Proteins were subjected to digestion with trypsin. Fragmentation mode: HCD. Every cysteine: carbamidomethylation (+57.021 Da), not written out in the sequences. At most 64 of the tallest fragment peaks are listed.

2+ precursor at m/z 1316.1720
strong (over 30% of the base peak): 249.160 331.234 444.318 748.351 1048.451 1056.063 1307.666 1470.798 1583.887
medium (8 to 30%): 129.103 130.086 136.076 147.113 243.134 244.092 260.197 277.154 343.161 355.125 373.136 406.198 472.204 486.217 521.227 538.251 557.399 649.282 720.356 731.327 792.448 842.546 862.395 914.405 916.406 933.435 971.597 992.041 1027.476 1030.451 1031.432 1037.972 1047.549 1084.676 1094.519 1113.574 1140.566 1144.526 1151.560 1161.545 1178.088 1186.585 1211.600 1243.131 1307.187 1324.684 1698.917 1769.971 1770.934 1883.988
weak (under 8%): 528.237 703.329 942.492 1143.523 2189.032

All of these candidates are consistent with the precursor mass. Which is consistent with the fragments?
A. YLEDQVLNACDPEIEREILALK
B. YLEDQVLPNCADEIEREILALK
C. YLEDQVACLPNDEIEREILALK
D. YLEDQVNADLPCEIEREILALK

Pick D, YLEDQVNADLPCEIEREILALK.

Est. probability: 99%
Explained peaks: y1-H2O = 129.10 | y1-NH3 = 130.09 | Imm-Y = 136.08 | y1 = 147.11 | internal LE = 243.13 | internal DQ = 244.09 | a2 = 249.16 | y2 = 260.20 | b2 = 277.15 | y3 = 331.23 | internal DQV = 343.16 | internal EDQ-H2O = 355.13 | internal EDQ = 373.14 | b3 = 406.20 | y4 = 444.32 | internal EDQV = 472.20 | internal LEDQ = 486.22 | b4 = 521.23 | y5 = 557.40 | b5 = 649.28 | a6 = 720.36 | b6-NH3 = 731.33 | b6 = 748.35 | y13 2+ = 792.45 | y7 = 842.55 | b7 = 862.40 | b8-NH3 = 916.41 | b8 = 933.44 | y16 2+ = 942.49 | y8 = 971.60 | y17 2+ = 992.04 | b9-H2O = 1030.45 | b9-NH3 = 1031.43 | b17 2+ = 1037.97 | y18-NH3 2+ = 1047.55 | b9 = 1048.45 | y18 2+ = 1056.06 | y9 = 1084.68 | b18 2+ = 1094.52 | y19 2+ = 1113.57 | b10-H2O = 1143.52 | b10-NH3 = 1144.53 | b10 = 1161.55 | y20 2+ = 1178.09 | b20 2+ = 1186.59 | b21 2+ = 1243.13 | prec-NH3 2+ = 1307.67 | y12 = 1470.80 | y13 = 1583.89 | y14 = 1698.92 | y15 = 1769.97 | y16 = 1883.99